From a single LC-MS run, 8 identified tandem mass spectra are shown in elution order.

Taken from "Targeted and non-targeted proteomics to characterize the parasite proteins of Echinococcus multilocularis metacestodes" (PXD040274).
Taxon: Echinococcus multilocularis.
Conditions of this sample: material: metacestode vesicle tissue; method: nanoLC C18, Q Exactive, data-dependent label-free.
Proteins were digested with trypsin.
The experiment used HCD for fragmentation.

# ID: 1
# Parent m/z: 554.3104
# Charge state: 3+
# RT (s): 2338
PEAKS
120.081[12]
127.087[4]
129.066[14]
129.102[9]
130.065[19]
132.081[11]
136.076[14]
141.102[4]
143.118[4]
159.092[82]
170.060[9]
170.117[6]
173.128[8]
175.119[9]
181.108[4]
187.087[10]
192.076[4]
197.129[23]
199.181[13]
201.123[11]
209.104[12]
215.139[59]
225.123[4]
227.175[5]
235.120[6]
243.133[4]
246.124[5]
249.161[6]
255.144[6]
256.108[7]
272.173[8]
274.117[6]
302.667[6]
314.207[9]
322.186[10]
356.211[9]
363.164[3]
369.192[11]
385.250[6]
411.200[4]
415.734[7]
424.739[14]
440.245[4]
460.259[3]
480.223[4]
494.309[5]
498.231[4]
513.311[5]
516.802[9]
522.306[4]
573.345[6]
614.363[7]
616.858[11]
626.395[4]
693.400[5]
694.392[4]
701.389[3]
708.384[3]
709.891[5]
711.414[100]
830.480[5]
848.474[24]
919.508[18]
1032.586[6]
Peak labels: [(175.119, "y1"), (272.173, "y2"), (385.250, "y3"), (513.311, "y4"), (614.363, "y5"), (711.414, "y6"), (356.211, "y6 2+"), (848.474, "y7"), (424.739, "y7 2+"), (919.508, "y8"), (460.259, "y8 2+"), (1032.586, "y9"), (516.802, "y9 2+"), (573.345, "y10 2+"), (616.858, "y11 2+"), (709.891, "y12 2+"), (243.133, "b2"), (255.144, "y2-NH3"), (693.400, "y6-H2O"), (694.392, "y6-NH3"), (415.734, "y7-H2O 2+"), (701.389, "y12-NH3 2+"), (225.123, "b2-H2O"), (411.200, "b3-H2O"), (498.231, "b4-H2O"), (215.139, "a2"), (173.128, "int SL-CO"), (181.108, "int AH-CO"), (199.181, "int LL-CO"), (201.123, "int SL"), (209.104, "int AH"), (227.175, "int LL"), (235.120, "int HP"), (246.124, "int WS-CO"), (256.108, "int WS-H2O"), (274.117, "int WS"), (314.207, "int SLL"), (322.186, "int LAH"), (159.092, "imm(W)")]
Match: EIWSLLAHPTQLPR
P(correct): 99%
Other candidates: none close
Modified residues: none | Precursor mass error: -0.2 ppm | Protein's organism: Echinococcus multilocularis

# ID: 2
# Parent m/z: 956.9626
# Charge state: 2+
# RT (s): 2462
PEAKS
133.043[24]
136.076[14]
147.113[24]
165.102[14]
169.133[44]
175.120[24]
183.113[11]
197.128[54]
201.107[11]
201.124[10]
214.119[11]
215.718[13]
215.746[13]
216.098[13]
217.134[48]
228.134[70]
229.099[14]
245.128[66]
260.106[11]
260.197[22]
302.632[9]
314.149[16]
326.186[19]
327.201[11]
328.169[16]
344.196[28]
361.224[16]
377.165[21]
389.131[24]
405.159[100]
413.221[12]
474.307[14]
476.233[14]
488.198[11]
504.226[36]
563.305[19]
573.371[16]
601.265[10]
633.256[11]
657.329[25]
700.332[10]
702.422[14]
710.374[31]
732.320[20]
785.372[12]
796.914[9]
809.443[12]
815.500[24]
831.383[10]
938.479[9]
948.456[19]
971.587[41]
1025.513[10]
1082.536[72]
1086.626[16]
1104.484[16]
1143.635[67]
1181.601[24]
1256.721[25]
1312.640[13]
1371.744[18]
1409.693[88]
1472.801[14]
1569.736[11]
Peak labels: [(147.113, "y1"), (260.197, "y2"), (563.305, "y5"), (710.374, "y6"), (809.443, "y7"), (938.479, "y8"), (1025.513, "y9"), (1082.536, "y10"), (1181.601, "y11"), (1312.640, "y12"), (1409.693, "y13"), (1569.736, "y14"), (785.372, "y14 2+"), (197.128, "b2"), (344.196, "b3"), (504.226, "b4"), (732.320, "b6"), (831.383, "b7"), (1104.484, "b10"), (326.186, "b3-H2O"), (169.133, "a2"), (476.233, "a4"), (948.456, "parent-NH3 2+"), (328.169, "int PMV"), (389.131, "int C(cam)PM"), (405.159, "int PFC(cam)"), (488.198, "int C(cam)PMV"), (601.265, "int PMVGSE"), (633.256, "int PFC(cam)PM"), (133.043, "imm(C(cam))")]
Match: VPFC(cam)PMVGSEVFSSEIK
P(correct): 99%
Other candidates: none close
Modified residues: carbamidomethylation on C4 | Precursor mass error: -0.2 ppm | Protein's organism: Echinococcus multilocularis

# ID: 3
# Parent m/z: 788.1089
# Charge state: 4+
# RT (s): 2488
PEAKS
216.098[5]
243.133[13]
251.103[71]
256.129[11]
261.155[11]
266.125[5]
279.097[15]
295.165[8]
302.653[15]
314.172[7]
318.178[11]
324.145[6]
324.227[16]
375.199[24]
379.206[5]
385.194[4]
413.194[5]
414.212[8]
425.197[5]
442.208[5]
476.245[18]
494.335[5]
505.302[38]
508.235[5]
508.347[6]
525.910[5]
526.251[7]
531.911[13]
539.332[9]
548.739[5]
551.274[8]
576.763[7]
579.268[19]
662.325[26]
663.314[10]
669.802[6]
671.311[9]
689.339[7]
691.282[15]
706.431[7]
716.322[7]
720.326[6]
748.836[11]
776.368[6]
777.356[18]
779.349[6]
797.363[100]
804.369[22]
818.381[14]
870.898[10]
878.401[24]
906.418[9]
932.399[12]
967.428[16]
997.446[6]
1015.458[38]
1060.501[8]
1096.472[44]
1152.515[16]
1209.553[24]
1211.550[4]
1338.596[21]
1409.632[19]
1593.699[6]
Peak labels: [(261.155, "y3"), (318.178, "y4"), (375.199, "y5"), (476.245, "y6"), (662.325, "y7"), (777.356, "y8"), (878.401, "y9"), (1015.458, "y10"), (508.235, "y10 2+"), (1152.515, "y11"), (576.763, "y11 2+"), (720.326, "y13 2+"), (748.836, "y14 2+"), (1593.699, "y15"), (797.363, "y15 2+"), (531.911, "y15 3+"), (870.898, "y16 2+"), (279.097, "b2"), (691.282, "b6"), (804.369, "b7"), (967.428, "b8"), (1096.472, "b9"), (548.739, "b9 2+"), (1209.553, "b10"), (1338.596, "b11"), (669.802, "b11 2+"), (1409.632, "b12"), (906.418, "b16 2+"), (997.446, "y10-H2O"), (818.381, "b14-H2O 2+"), (251.103, "a2"), (776.368, "a7"), (216.098, "int TGG"), (243.133, "int EL"), (256.129, "int PGT"), (266.125, "int GAH"), (314.172, "int LEA"), (324.145, "int WH"), (379.206, "int GAHL"), (413.194, "int FGAH"), (414.212, "int HLY"), (442.208, "int PGTW"), (579.268, "int PGTWH"), (716.322, "int PGTWHH")]
Match: DYFGAHLYELEAFPGTWHHTDWTGGGGK
P(correct): 99%
Other candidates: none close
Modified residues: none | Precursor mass error: -1.2 ppm | Protein's organism: Echinococcus multilocularis

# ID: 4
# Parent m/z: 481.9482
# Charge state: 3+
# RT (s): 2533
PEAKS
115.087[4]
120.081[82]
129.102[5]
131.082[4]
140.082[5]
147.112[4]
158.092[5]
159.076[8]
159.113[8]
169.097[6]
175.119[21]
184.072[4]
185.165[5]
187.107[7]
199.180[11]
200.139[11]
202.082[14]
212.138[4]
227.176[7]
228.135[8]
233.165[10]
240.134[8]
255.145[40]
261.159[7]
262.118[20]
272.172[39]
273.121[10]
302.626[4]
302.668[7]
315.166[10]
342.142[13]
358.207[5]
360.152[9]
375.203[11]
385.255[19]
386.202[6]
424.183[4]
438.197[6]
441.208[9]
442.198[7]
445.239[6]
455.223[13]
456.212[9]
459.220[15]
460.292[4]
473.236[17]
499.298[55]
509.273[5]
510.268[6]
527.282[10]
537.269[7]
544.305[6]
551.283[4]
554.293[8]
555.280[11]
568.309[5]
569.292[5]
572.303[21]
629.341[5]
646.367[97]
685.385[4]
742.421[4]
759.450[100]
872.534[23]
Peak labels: [(175.119, "y1"), (272.172, "y2"), (385.255, "y3"), (499.298, "y4"), (646.367, "y5"), (759.450, "y6"), (872.534, "y7"), (187.107, "b2"), (459.220, "b5"), (572.303, "b6"), (685.385, "b7"), (158.092, "y1-NH3"), (255.145, "y2-NH3"), (629.341, "y5-NH3"), (742.421, "y6-NH3"), (169.097, "b2-H2O"), (240.134, "b3-H2O"), (441.208, "b5-H2O"), (554.293, "b6-H2O"), (555.280, "b6-NH3"), (159.113, "a2"), (544.305, "a6"), (131.082, "int SA-CO"), (159.076, "int SA"), (184.072, "int SN-H2O"), (199.180, "int IL-CO"), (200.139, "int NI-CO"), (202.082, "int SN"), (227.176, "int IL"), (228.135, "int NI"), (233.165, "int LF-CO"), (261.159, "int LF"), (262.118, "int FN"), (273.121, "int ASN"), (315.166, "int SNI"), (360.152, "int SASN"), (375.203, "int LFN"), (386.202, "int ASNI"), (120.081, "imm(F)")]
Match: VSASNILLFNIPR
P(correct): 99%
Other candidates: none close
Modified residues: none | Precursor mass error: -1.2 ppm | Protein's organism: Echinococcus multilocularis

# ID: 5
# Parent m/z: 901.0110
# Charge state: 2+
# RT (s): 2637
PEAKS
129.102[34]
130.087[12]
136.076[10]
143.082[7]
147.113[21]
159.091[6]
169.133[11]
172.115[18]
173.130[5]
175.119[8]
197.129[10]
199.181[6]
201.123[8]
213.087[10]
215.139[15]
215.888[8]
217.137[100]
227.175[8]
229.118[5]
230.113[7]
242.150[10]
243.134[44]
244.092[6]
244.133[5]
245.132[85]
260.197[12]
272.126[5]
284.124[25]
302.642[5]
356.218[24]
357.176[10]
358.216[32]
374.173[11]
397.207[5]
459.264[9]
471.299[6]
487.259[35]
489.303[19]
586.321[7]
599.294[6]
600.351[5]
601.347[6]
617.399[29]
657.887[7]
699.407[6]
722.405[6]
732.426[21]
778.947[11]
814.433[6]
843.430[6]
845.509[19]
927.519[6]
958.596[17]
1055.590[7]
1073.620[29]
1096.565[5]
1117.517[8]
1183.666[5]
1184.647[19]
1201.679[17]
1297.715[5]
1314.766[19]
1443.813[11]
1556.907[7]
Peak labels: [(147.113, "y1"), (260.197, "y2"), (489.303, "y4"), (617.399, "y5"), (732.426, "y6"), (845.509, "y7"), (958.596, "y8"), (1073.620, "y9"), (1201.679, "y10"), (601.347, "y10 2+"), (1314.766, "y11"), (657.887, "y11 2+"), (1443.813, "y12"), (722.405, "y12 2+"), (778.947, "y13 2+"), (245.132, "b2"), (358.216, "b3"), (487.259, "b4"), (843.430, "b7"), (129.102, "y1-H2O"), (130.087, "y1-NH3"), (1183.666, "y10-H2O"), (1184.647, "y10-NH3"), (217.137, "a2"), (459.264, "a4"), (199.181, "int IL-CO"), (201.123, "int DL-CO"), (215.139, "int LE-CO"), (227.175, "int IL"), (229.118, "int DL"), (230.113, "int TQ"), (242.150, "int LQ"), (243.134, "int LE"), (244.092, "int QD"), (356.218, "int ILE"), (357.176, "int LQD")]
Match: MILELQDLLDKTQIK
P(correct): 99%
Other candidates: none close
Modified residues: none | Precursor mass error: +0.4 ppm | Protein's organism: Echinococcus multilocularis

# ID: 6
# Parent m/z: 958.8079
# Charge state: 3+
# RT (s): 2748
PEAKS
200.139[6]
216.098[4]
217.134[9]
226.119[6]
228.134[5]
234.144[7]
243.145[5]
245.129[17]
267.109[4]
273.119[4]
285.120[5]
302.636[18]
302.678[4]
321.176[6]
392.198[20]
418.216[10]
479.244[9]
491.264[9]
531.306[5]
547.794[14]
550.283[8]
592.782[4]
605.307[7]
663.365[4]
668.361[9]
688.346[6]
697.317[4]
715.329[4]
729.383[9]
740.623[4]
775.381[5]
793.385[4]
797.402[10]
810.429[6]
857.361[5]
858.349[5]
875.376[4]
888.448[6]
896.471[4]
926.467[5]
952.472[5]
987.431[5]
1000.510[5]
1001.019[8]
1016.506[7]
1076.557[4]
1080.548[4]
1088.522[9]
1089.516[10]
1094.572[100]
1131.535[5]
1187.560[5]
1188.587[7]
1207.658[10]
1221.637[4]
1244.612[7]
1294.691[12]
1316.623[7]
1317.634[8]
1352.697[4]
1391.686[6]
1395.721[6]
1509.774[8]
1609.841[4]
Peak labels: [(418.216, "y3"), (531.306, "y4"), (668.361, "y5"), (797.402, "y6"), (896.471, "y7"), (1094.572, "y9"), (547.794, "y9 2+"), (1207.658, "y10"), (1294.691, "y11"), (1395.721, "y12"), (1509.774, "y13"), (1000.510, "y17 2+"), (875.376, "b9"), (1076.557, "y9-H2O"), (857.361, "b9-H2O"), (858.349, "b9-NH3"), (273.119, "int TGN"), (392.198, "int PFF"), (491.264, "int PFFV"), (605.307, "int PFFVN"), (1001.019, "y17 2+ isotope")]
Match: STGNSEEGIPFFVNTSIPTVEHLGWR
P(correct): 90%
Other candidates: none close
Modified residues: none | Precursor mass error: +1.2 ppm | Protein's organism: Echinococcus multilocularis

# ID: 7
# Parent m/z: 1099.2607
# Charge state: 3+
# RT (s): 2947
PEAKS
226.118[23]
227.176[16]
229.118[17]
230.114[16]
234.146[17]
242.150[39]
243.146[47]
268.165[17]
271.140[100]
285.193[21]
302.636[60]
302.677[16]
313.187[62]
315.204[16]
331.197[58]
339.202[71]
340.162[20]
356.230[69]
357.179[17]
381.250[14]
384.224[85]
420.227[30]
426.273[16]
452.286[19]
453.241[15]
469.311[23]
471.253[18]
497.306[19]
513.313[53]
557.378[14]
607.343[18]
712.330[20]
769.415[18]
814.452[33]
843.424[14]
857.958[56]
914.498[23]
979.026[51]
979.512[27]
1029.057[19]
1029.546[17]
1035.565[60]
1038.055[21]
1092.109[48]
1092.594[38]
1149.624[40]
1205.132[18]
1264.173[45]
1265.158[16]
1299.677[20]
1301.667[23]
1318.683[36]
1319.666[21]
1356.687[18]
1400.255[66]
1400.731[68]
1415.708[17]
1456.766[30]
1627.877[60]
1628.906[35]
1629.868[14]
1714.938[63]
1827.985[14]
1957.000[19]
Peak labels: [(420.227, "y3"), (1318.683, "y11"), (1627.877, "y14"), (814.452, "y14 2+"), (1714.938, "y15"), (857.958, "y15 2+"), (1827.985, "y16"), (914.498, "y16 2+"), (979.026, "y17 2+"), (1035.565, "y18 2+"), (1092.109, "y19 2+"), (1149.624, "y20 2+"), (1264.173, "y22 2+"), (1299.677, "y23 2+"), (1400.255, "y25 2+"), (1456.766, "y26 2+"), (271.140, "b4"), (384.224, "b5"), (497.306, "b6"), (769.415, "b9"), (1301.667, "y11-NH3"), (1400.731, "y12-NH3"), (1205.132, "y21-NH3 2+"), (243.146, "a4"), (356.230, "a5"), (469.311, "a6"), (227.176, "int LL"), (229.118, "int DI"), (230.114, "int TQ"), (242.150, "int GAL"), (313.187, "int AGAL"), (357.179, "int QDI")]
Match: AAGALLSNATQDIIEISPLVSLRGENLEC(cam)LK
P(correct): 90%
Other candidates: none close
Modified residues: carbamidomethylation on C29 | Precursor mass error: +3.3 ppm | Protein's organism: Echinococcus multilocularis

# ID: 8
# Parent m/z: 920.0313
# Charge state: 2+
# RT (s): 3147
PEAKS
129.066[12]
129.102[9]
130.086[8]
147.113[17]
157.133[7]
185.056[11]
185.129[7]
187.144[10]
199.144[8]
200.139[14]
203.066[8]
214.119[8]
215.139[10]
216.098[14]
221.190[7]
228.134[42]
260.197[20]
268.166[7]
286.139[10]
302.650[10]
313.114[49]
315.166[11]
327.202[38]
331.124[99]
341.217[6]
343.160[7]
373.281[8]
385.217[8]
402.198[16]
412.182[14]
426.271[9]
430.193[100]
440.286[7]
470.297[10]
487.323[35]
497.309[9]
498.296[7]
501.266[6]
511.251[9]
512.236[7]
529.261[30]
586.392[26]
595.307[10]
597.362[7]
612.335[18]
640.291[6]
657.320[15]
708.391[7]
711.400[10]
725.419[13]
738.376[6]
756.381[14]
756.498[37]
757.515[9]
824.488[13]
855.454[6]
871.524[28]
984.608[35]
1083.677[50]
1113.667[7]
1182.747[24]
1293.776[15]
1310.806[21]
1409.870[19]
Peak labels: [(147.113, "y1"), (260.197, "y2"), (373.281, "y3"), (487.323, "y4"), (586.392, "y5"), (756.498, "y7"), (871.524, "y8"), (984.608, "y9"), (1083.677, "y10"), (1182.747, "y11"), (1310.806, "y12"), (1409.870, "y13"), (203.066, "b2"), (331.124, "b3"), (430.193, "b4"), (529.261, "b5"), (657.320, "b6"), (756.381, "b7"), (855.454, "b8"), (129.102, "y1-H2O"), (130.086, "y1-NH3"), (470.297, "y4-NH3"), (1293.776, "y12-NH3"), (185.056, "b2-H2O"), (313.114, "b3-H2O"), (412.182, "b4-H2O"), (511.251, "b5-H2O"), (512.236, "b5-NH3"), (640.291, "b6-NH3"), (738.376, "b7-H2O"), (402.198, "a4"), (501.266, "a5"), (199.144, "int VV"), (200.139, "int QV-CO"), (214.119, "int VN"), (216.098, "int SQ"), (228.134, "int QV"), (286.139, "int LDG"), (315.166, "int SQV"), (327.202, "int QVV"), (341.217, "int NII"), (426.271, "int VVQV"), (440.286, "int QVVL")]
Match: DSQVVQVVLDGIVNIIK
P(correct): 99%
Other candidates: none close
Modified residues: none | Precursor mass error: -1.8 ppm | Protein's organism: Echinococcus multilocularis